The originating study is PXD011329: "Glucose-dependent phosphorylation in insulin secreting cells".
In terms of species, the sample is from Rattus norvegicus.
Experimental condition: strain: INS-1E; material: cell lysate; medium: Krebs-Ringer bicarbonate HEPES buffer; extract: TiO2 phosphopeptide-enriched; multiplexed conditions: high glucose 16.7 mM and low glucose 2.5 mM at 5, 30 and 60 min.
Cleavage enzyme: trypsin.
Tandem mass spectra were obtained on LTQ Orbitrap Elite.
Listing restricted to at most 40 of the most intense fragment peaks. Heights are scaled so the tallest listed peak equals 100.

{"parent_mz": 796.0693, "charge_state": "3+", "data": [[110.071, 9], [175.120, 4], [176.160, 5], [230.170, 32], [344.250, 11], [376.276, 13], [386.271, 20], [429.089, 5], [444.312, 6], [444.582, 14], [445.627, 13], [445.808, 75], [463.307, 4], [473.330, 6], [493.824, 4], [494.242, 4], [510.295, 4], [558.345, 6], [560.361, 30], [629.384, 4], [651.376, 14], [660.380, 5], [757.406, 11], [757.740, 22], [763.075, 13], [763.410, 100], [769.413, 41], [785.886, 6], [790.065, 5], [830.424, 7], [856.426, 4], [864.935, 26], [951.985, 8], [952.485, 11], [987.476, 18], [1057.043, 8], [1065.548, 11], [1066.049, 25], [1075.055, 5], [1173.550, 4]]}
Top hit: [+229.1629]-RPMEEDGEEK[+229.1629]S[+79.9663]PSK[+229.1629] (0.99)
Modifications: a TMT 6/10/11-plex tag on the N-terminus, a TMT 6/10/11-plex tag on K10, phosphorylation on S11 and a TMT 6/10/11-plex tag on K14
Chemical formula: C89[13C]12H168N22[15N]3O36PS
Cleavages seen: 7 of 13
From protein: Interleukin enhancer-binding factor 3 (Ilf3, Q9JIL3)
Species: Rattus norvegicus
Observed mass: 2385.186 Da
Order not shown by the fragments: P2-D6, G7-E8, E9-K10
Labelled peaks: intact tag at 230.170; y1 at 376.276; b1 at 386.271; y2 at 463.307; y5-H3PO4++ at 493.824; b6++ at 494.242; y6-H3PO4++ at 558.345; y3 at 560.361; y4-H3PO4 at 629.384; y8-H3PO4++ at 651.376; parent-H3PO4+++ at 763.410; parent-H2O+++ at 790.065; b10++ at 830.424; b11-H3PO4++ at 864.935; y13-H3PO4++ at 951.985; y13-H3PO4++ isotope at 952.485; b6 at 987.476; b8 at 1173.550